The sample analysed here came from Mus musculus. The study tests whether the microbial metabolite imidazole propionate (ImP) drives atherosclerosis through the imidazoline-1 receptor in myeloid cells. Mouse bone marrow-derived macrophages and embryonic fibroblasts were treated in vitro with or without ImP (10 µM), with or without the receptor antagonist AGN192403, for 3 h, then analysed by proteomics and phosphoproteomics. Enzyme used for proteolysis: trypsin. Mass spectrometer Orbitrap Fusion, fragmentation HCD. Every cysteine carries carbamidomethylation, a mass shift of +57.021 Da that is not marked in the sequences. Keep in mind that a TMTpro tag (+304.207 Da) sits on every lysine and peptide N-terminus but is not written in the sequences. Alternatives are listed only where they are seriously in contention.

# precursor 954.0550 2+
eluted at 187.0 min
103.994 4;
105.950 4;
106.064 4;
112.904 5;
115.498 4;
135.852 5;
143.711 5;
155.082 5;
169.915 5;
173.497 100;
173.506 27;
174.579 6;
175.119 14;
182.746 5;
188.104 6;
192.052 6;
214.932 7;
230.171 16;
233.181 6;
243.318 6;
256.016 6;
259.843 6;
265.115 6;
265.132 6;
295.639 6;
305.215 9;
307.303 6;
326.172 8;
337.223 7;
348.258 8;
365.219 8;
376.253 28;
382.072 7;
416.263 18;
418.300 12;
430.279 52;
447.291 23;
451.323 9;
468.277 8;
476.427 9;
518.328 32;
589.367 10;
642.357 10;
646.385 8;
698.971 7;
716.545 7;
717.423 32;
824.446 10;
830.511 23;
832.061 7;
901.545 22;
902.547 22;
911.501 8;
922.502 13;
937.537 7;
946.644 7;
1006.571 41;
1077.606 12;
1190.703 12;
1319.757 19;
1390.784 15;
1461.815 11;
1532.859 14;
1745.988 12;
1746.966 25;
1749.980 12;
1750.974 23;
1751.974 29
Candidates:
* AAAAGALAPGPLPDLAAR: almost certain, 99%
Chemical formula: C79[13C]7H144N22[15N]2O24
Calculated mass: 1906.0961 Da
Explained intensity: 40%
Measured neutral mass: 1906.095 Da
Residues whose order the peaks leave open: P9-L12, P13-D14, L15-A17
Fragment assignments:
175.119 → y1
305.215 → whole tag
326.172 → internal LPD
348.258 → a1
365.219 → internal PGPL
376.253 → b1
430.279 → y4
447.291 → b2
518.328 → b3
589.367 → b4
642.357 → y6
646.385 → b5
717.423 → b6
830.511 → b7
901.545 → b8
902.547 → b8 isotope
1006.571 → y10
1077.606 → y11
1190.703 → y12